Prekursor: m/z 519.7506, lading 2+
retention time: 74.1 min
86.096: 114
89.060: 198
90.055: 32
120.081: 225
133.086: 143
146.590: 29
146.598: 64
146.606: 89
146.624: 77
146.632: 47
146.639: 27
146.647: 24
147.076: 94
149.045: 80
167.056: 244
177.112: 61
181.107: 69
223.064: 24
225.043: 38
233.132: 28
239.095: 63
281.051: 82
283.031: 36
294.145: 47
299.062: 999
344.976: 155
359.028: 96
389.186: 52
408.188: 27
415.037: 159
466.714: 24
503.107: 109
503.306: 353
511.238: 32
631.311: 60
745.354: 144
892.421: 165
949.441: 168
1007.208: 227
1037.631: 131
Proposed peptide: M[+15.9949]LQELNFGA
How sure: 0.99
Theoretical neutral mass: 1037.4852 Da
Error: +1.4 ppm
Intensity explained: 25%
Backbone bonds with an ion: 5 of 8
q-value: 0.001
Protein match: Protein arginine N-methyltransferase 5 (PRMT5, O14744)
Organism: Homo sapiens
Precursor neutral mass: 1037.487 Da
Ion assignments:
  120.081 immonium F
  949.441 b8
  892.421 b7
  745.354 b6
  86.096 immonium L/I
  147.076 y2
  631.311 b5
  389.186 b3
  294.145 y3
  511.238 precursor-NH3²⁺
  90.055 y1
  233.132 a2
  408.188 y4

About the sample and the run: This sample is of Homo sapiens origin. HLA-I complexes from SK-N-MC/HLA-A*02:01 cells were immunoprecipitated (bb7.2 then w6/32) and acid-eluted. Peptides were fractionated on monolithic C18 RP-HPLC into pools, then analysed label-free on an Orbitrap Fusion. Sample details: run type: fraction series; strain: SK-N-MC expressing HLA-A*02:01; material: cells; health: Ewing sarcoma; treatment: untreated; extract: HLA class I peptides (bb7.2 immunoprecipitation); fraction: 3. The peptides were measured without protease digestion. Instrument used: Orbitrap Fusion.